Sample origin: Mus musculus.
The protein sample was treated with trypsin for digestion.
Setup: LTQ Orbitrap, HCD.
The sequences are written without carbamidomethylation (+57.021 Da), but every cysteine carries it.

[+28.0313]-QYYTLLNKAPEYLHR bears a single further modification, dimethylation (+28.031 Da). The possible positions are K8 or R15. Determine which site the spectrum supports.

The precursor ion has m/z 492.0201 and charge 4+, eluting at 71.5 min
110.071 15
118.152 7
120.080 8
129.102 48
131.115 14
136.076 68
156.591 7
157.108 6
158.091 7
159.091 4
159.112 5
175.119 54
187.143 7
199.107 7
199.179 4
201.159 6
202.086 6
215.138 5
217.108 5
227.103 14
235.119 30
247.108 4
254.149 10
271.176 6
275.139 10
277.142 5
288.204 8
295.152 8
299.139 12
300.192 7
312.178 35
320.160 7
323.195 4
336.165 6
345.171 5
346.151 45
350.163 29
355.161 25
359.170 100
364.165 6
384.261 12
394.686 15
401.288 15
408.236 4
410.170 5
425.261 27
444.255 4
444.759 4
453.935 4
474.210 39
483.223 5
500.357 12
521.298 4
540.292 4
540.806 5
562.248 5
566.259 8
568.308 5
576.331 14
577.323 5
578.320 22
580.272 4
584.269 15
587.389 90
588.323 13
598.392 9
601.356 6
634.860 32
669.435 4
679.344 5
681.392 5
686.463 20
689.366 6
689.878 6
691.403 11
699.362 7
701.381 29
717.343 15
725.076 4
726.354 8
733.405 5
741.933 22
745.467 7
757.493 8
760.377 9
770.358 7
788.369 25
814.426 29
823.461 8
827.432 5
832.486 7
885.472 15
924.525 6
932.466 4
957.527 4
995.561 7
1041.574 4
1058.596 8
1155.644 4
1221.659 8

The observation of y1+ at 175.119, y2+ at 312.178 and y6+ at 814.426 is consistent with K8 and inconsistent with R15. The site is K8: [+28.0313]-QYYTLLNK[+28.0313]APEYLHR.

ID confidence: very likely, 90%
Matched peaks:
* 175.12 = y1+
* 312.18 = y2+
* 156.59 = y2++
* 425.26 = y3+
* 588.32 = y4+
* 814.43 = y6+
* 885.47 = y7+
* 1041.57 = y8+
* 521.30 = y8++
* 1155.64 = y9+
* 578.32 = y9++
* 634.86 = y10++
* 691.40 = y11++
* 741.93 = y12++
* 823.46 = y13++
* 320.16 = b2+
* 483.22 = b3+
* 584.27 = b4+
* 540.81 = b8++
* 576.33 = b9++
* 689.37 = b11++
* 827.43 = b13++
* 157.11 = y1-H2O+
* 158.09 = y1-NH3+
* 295.15 = y2-NH3+
* 408.24 = y3-NH3+
* 699.36 = y5-H2O+
* 733.41 = y12-NH3++
* 566.26 = b4-H2O+
* 679.34 = b5-H2O+
* 129.10 = a1+
* 384.26 = internal LNK[+28.0313]
* 110.07 = immonium H
* 136.08 = immonium Y